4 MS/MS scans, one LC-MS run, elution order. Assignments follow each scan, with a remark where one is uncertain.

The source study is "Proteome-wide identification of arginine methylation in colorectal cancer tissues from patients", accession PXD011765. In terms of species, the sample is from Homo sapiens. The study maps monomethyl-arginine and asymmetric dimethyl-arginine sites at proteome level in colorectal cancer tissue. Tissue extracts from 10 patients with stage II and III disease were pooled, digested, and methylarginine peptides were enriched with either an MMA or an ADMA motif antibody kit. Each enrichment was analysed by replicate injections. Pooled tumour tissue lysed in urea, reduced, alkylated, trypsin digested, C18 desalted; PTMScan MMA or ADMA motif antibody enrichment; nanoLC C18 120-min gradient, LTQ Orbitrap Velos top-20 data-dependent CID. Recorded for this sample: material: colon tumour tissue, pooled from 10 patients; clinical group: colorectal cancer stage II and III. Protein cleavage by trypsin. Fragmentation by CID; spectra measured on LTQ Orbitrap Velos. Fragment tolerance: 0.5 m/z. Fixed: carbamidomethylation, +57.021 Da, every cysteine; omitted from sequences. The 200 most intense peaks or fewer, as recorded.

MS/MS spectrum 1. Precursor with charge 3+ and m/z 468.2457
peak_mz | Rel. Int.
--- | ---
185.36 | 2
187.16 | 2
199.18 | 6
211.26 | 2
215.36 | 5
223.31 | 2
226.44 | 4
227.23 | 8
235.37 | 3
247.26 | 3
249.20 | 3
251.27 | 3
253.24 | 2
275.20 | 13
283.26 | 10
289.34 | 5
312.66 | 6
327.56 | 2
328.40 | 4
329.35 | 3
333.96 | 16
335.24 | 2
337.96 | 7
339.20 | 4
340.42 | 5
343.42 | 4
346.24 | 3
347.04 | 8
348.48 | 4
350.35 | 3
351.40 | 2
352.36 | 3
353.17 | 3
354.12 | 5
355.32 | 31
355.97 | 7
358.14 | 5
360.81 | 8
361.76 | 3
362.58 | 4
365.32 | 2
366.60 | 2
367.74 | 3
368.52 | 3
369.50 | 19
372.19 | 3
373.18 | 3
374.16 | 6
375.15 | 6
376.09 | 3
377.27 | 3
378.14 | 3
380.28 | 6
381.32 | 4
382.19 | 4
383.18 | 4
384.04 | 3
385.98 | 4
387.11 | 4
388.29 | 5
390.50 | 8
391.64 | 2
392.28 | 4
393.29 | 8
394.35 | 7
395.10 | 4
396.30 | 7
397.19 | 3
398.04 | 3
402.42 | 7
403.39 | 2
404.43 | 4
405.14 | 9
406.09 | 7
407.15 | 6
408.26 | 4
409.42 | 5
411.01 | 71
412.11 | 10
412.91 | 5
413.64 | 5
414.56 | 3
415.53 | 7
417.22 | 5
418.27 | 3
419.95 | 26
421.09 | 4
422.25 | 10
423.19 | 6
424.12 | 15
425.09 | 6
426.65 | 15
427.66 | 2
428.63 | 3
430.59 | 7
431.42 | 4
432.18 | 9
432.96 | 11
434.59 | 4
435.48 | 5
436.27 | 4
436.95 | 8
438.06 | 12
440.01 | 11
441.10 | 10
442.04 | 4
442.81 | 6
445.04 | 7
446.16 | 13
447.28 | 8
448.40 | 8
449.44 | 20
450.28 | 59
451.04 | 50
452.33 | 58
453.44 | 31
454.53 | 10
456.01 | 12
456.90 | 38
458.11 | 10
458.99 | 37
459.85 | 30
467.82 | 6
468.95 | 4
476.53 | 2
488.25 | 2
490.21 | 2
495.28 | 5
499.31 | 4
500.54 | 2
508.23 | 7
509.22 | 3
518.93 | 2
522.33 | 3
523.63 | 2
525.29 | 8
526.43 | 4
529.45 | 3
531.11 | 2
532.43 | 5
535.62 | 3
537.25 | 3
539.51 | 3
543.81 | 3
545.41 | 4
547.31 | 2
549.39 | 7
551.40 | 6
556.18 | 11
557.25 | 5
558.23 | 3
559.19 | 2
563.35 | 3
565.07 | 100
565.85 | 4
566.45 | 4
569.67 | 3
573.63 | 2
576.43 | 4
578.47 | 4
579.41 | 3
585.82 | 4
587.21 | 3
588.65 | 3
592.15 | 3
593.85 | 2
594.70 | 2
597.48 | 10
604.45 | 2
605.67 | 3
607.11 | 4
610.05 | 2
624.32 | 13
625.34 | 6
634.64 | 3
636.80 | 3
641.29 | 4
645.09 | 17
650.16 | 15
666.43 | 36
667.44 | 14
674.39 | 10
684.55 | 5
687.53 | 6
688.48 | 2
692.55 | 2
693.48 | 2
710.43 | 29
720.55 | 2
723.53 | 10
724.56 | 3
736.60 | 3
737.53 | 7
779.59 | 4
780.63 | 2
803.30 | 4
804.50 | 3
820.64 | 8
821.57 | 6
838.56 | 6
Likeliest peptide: NCLHVITLYNR [confident]
PTMs: only the fixed ones | Theoretical neutral mass: 1401.7187 Da | Order not fixed by the main ion series: L3-H4, Y9-R11
Ions assigned: 452.33 -> y3; 283.26 -> y4++; 666.43 -> y5; 333.96 -> y5++; 440.01 -> y7++; 565.07 -> y9++; 645.09 -> y10++; 275.20 -> b2; 525.29 -> b4; 624.32 -> b5; 369.50 -> b6++; 419.95 -> b7++; 411.01 -> b7-H2O++; 625.34 -> b5 M+1; 667.44 -> y5 M+1

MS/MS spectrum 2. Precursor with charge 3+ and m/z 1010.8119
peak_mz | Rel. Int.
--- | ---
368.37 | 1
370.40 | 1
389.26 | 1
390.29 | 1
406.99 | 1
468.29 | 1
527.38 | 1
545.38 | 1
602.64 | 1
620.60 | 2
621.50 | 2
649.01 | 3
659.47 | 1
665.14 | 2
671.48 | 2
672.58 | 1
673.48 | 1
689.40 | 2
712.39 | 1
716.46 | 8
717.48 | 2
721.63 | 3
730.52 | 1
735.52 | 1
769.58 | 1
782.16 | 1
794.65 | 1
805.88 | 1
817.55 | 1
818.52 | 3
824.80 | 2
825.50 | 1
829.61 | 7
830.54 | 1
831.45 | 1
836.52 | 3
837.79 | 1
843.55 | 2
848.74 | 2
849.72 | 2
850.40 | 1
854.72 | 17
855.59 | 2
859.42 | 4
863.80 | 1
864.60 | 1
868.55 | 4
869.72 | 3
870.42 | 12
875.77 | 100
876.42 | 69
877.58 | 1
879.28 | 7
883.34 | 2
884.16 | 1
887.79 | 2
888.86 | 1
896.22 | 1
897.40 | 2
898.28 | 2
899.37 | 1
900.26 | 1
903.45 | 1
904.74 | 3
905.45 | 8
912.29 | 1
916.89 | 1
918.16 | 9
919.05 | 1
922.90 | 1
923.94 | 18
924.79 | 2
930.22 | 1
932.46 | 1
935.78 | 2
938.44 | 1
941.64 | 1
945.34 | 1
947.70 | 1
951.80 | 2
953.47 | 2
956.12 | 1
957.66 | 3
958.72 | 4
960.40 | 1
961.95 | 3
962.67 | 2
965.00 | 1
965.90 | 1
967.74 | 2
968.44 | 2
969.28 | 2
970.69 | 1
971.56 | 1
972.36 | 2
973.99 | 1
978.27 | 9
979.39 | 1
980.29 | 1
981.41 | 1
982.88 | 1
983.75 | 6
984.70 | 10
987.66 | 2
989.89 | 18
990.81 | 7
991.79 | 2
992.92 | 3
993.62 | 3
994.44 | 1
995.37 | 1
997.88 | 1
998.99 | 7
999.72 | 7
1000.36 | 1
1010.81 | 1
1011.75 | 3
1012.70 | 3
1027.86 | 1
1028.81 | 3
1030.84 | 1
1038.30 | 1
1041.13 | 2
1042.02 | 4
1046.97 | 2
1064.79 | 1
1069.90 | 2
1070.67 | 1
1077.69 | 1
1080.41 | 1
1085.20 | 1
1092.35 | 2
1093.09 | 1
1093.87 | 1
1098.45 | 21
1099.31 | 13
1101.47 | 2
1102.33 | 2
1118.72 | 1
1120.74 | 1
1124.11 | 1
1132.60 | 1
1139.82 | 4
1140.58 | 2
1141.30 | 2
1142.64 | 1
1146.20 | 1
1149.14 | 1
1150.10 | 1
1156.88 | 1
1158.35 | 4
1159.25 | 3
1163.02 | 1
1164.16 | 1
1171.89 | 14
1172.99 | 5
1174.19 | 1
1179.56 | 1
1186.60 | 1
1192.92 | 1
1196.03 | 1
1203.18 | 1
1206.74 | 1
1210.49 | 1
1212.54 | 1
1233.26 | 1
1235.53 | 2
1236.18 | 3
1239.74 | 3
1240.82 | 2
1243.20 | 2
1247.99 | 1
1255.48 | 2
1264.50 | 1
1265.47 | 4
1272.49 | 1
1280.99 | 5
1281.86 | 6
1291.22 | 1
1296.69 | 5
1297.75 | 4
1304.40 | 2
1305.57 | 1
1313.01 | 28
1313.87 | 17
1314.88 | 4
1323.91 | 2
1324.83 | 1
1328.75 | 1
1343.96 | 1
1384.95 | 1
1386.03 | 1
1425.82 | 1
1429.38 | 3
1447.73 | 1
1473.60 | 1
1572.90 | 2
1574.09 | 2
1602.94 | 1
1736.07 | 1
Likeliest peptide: FDGSPGQM[Oxidation]GGGGPLR[Dimethyl]FEGPQGQLGGGCPLR [probable]
PTMs: oxidation on M8 and dimethylation on R15 | Theoretical neutral mass: 3029.4236 Da | Order not fixed by the main ion series: F1-D2, G3-S4, P5-Q7, G11-L14, R15-E17, P19-G21, G24-R30
Ions assigned: 716.46 -> y7; 829.61 -> y8; 957.66 -> y9; 1239.74 -> y12; 1296.69 -> y13; 649.01 -> y13++; 879.28 -> y16++; 1041.13 -> y20++; 1098.45 -> y22++; 1171.89 -> y23++; 1313.01 -> y26++; 875.77 -> y26+++; 923.94 -> y28+++; 836.52 -> b8; 876.42 -> b9-NH3; 870.42 -> y16-NH3++ or y16-H2O++; 717.48 -> y7 M+1; 830.54 -> y8 M+1; 877.58 -> b9-NH3 M+1; 1240.82 -> y12 M+1; 1297.75 -> y13 M+1

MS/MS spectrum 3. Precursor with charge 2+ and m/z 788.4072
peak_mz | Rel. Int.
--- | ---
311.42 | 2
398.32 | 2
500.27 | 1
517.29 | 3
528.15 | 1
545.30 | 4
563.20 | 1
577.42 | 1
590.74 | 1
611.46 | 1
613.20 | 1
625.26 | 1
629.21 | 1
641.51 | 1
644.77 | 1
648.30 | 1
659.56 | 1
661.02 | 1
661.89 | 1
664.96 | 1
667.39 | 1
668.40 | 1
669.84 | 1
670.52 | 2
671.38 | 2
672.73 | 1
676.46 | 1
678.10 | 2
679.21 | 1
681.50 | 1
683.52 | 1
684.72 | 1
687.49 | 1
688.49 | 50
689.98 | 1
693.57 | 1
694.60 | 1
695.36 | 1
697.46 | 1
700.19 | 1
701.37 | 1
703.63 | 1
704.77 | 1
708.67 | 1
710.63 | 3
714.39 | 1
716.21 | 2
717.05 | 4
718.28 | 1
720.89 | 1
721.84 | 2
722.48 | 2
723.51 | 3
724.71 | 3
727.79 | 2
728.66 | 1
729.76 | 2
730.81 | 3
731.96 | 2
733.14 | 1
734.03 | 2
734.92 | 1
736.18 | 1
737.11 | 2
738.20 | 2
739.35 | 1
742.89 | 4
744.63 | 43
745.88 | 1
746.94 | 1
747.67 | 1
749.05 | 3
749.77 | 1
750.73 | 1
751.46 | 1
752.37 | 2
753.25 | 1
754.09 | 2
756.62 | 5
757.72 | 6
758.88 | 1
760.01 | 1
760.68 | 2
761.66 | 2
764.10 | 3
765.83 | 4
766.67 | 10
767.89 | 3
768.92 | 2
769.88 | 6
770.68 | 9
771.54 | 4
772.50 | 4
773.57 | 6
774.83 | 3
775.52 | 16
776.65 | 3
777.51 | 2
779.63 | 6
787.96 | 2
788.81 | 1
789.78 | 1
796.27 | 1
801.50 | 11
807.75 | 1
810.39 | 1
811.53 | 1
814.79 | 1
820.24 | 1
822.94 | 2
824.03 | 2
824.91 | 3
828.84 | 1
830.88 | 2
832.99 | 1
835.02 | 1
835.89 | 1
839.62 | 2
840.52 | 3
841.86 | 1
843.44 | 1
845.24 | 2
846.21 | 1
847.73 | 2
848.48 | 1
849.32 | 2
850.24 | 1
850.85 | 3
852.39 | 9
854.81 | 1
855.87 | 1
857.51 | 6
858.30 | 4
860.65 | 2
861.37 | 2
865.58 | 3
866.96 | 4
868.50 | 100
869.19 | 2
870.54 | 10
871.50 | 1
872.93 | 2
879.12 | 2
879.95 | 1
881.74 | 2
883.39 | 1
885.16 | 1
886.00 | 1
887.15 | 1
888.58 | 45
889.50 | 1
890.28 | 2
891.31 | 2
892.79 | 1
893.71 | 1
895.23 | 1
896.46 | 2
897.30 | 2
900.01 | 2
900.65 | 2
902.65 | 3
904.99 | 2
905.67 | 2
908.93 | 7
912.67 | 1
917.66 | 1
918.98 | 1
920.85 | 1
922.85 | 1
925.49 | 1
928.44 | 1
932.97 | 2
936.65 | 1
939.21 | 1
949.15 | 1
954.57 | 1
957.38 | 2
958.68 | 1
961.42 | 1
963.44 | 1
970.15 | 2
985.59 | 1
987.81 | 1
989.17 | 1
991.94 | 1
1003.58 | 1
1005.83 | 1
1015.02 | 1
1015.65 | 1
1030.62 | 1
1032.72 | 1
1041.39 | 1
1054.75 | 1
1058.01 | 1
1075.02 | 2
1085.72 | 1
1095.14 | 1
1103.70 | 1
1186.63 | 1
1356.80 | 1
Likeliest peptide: DVGFGSLVIPGGSVASN [unlikely]
Ions assigned: 688.49 -> y8; 801.50 -> y9; 900.65 -> y10; 775.52 -> b8; 888.58 -> b9; 517.29 -> y6-NH3; 545.30 -> b6-H2O; 870.54 -> b9-H2O; 779.63 -> precursor-H2O++; 776.65 -> b8 M+1; 871.50 -> b9-H2O M+1; 889.50 -> b9 M+1

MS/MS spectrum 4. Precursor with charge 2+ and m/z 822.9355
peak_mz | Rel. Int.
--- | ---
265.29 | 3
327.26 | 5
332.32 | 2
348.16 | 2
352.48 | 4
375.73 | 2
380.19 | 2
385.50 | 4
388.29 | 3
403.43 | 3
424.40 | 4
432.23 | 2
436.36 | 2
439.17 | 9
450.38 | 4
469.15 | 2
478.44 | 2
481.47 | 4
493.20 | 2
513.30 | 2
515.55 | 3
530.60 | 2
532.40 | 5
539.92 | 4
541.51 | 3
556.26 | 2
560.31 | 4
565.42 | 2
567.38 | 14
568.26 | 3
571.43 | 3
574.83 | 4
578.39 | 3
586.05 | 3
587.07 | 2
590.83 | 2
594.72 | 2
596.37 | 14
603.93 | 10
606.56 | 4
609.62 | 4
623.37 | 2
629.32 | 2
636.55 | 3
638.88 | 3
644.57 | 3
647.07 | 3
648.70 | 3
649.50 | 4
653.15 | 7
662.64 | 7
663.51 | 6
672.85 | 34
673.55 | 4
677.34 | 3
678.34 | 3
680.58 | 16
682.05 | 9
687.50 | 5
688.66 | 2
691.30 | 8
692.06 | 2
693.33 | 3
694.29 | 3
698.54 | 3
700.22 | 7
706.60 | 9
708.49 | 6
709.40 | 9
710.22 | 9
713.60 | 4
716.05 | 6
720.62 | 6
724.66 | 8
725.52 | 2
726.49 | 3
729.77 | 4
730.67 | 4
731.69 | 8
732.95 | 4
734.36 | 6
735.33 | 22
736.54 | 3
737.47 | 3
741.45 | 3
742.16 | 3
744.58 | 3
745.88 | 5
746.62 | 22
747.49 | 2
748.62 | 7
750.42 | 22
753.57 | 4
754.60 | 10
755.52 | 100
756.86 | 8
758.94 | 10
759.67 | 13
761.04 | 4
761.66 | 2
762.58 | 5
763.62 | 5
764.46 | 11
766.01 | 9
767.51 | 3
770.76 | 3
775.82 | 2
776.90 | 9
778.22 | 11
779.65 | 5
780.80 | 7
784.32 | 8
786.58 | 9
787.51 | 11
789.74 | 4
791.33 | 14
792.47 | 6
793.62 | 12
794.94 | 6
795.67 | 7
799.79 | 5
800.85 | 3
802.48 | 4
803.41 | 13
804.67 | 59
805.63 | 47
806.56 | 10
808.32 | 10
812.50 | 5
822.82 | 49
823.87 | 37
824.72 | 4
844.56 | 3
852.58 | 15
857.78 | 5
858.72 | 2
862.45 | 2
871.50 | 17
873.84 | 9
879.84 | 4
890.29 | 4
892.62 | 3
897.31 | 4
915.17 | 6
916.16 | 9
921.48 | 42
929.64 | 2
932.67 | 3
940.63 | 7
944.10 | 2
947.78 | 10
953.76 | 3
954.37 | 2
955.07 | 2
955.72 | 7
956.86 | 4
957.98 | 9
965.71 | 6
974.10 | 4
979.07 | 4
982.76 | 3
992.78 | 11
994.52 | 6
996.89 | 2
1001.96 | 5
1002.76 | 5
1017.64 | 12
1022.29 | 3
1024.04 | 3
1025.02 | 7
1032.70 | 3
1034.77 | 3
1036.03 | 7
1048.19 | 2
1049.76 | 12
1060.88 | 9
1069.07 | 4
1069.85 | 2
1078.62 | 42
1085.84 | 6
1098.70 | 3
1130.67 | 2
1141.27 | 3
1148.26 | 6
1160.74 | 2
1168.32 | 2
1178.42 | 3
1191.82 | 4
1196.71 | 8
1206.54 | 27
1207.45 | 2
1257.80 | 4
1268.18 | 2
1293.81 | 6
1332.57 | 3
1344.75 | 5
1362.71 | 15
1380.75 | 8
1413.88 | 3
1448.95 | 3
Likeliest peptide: TFSLFQQLIQSSFV [confident]
PTMs: none | Theoretical neutral mass: 1643.8559 Da | Order not fixed by the main ion series: T1-L4, F13-V14
Ions assigned: 265.29 -> y2; 439.17 -> y4; 567.38 -> y5; 680.58 -> y6; 793.62 -> y7; 921.48 -> y8; 1049.76 -> y9; 1196.71 -> y10; 596.37 -> b5; 724.66 -> b6; 852.58 -> b7; 965.71 -> b8; 1078.62 -> b9; 1293.81 -> b11; 1380.75 -> b12; 578.39 -> b5-H2O; 706.60 -> b6-H2O; 1362.71 -> b12-H2O; 725.52 -> b6 M+1